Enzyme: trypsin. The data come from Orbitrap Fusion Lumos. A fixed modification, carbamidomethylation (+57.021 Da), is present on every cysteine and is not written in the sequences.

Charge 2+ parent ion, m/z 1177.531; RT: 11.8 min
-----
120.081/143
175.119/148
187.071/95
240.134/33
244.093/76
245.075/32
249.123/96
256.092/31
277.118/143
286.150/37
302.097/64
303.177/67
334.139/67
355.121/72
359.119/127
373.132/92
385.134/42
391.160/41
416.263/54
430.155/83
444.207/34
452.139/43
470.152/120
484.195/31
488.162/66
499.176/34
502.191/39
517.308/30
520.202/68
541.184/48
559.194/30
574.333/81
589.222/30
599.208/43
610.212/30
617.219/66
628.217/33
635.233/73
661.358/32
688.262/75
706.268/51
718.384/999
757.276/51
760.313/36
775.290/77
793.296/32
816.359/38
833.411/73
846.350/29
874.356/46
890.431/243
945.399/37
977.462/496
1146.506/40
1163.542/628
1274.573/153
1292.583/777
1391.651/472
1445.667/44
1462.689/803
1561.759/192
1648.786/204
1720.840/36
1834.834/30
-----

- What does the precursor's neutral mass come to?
  2353.047 Da, i.e. (m/z − 1.00728) × 2.

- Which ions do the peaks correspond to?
  718.384 is y7; 1462.689 is y14; 1292.583 is y12; 1163.542 is y11; 977.462 is y10; 1391.651 is y13; 890.431 is y9; 1648.786 is y16; 1561.759 is y15; 1274.573 is y12-H2O; 175.119 is y1; 277.118 is b2; 120.081 is Imm-F; 359.119 is GGED internal; 249.123 is a2; 187.071 is EG internal; 373.132 is EGGE internal; 574.333 is y5; 775.290 is b8-H2O; 244.093 is EGG internal; 688.262 is b7-H2O; 635.233 is b6; 833.411 is y8; 520.202 is b5; 334.139 is b3; 303.177 is y2; 617.219 is b6-H2O; 302.097 is GED internal; 416.263 is y3; 706.268 is b7; 874.356 is b9-H2O; 1445.667 is y14-NH3; 391.160 is b4; 1146.506 is y11-NH3; 502.191 is b5-H2O; 945.399 is b10-H2O; 286.150 is y2-NH3; 661.358 is y6; 793.296 is b8; 245.075 is ED internal; 517.308 is y4

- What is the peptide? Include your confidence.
  FEGGEDASVAVEWSGDGSGTLQR
Confidence in the match: 99%
Not ruled out: none close

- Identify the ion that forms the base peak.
  The signal at m/z 718.384 is annotated y7: the last 7 residues (GSGTLQR), charge 1+.